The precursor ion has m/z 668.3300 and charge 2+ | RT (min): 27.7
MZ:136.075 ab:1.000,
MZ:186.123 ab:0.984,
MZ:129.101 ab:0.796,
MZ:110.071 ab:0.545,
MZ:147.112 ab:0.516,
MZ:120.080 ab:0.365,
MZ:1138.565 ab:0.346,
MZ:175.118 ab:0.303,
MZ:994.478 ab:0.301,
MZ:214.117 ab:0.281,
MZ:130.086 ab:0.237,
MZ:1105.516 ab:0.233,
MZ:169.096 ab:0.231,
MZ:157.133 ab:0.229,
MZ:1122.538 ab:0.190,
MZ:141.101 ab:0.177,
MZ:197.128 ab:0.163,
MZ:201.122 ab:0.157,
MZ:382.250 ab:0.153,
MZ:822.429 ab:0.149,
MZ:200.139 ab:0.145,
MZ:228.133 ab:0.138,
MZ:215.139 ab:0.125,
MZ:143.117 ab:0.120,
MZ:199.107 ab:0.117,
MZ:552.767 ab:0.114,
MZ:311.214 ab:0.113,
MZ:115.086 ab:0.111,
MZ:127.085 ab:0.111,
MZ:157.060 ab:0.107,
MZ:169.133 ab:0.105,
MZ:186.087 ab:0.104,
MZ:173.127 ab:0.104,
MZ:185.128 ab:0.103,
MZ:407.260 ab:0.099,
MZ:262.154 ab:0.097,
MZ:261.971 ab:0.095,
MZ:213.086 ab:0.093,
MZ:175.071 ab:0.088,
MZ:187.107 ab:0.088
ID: NVQGDSAEQFLK (probable)
PTMs: none | Formula: C57H90N16O21 | Error: -0.9 ppm | Intensity explained: 45% | Measured neutral mass: 1334.645 Da | Order taken from the database: N1-V2, G4-D5, S6-Q9, F10-L11
Identified fragments:
- immonium F, 120.080
- y1-H2O, 129.101
- y1-NH3, 130.086
- y1, 147.112
- a2, 186.123
- b2, 214.117
- y3, 407.260
- y10-H2O^2, 552.767
- y7, 822.429
- y9, 994.478
- y10-NH3, 1105.516
- y10, 1122.538

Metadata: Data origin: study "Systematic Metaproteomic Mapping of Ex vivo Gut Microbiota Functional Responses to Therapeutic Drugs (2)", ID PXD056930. Sample conditions: organism: human gut metagenome; material: feces (ex vivo cultured gut microbiota). Digestion: trypsin. Which instrument and fragmentation? Orbitrap Exploris 480 and HCD.